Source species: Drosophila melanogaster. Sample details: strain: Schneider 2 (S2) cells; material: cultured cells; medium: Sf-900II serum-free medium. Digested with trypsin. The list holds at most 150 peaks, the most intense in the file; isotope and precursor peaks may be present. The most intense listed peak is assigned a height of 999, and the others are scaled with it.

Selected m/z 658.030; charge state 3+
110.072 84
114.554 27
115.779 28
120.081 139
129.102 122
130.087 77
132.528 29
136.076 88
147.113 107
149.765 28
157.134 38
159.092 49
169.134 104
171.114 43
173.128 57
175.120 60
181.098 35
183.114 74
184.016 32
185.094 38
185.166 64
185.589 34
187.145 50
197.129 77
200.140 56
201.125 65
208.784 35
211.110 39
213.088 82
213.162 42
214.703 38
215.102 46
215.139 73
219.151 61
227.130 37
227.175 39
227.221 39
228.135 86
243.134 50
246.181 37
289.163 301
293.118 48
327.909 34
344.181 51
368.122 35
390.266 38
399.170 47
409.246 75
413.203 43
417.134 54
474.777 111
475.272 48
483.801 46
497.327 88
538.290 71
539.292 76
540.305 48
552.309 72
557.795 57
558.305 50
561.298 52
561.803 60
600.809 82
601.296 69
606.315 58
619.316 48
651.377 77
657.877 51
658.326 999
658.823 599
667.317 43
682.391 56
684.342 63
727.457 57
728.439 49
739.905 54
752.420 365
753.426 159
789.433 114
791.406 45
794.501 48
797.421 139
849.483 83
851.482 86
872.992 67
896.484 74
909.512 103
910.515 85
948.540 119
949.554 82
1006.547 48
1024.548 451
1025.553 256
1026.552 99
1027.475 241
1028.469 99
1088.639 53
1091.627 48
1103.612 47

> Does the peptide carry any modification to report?
No, none to report.

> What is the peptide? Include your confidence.
- GAVLRPSLDDPVTIEYVK (firm)

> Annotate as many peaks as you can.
[(147.113, "y1"), (246.181, "y2"), (409.246, "y3"), (538.290, "y4"), (651.377, "y5"), (752.420, "y6"), (851.482, "y7"), (948.540, "y8"), (474.777, "y8^2"), (872.992, "y15^2"), (228.135, "b3"), (497.327, "b5"), (794.501, "b8"), (909.512, "b9"), (1024.548, "b10"), (561.298, "b11^2"), (129.102, "y1-18"), (130.087, "y1-17"), (1006.547, "b10-18"), (552.309, "b11-18^2"), (200.140, "a3"), (344.181, "int(TIE)"), (413.203, "int(PSLD)"), (540.305, "int(PVTIE)"), (136.076, "imm. Y"), (561.803, "b11^2 M+1"), (753.426, "y6 M+1"), (910.515, "b9 M+1"), (1025.553, "b10 M+1"), (1026.552, "b10 M+2")]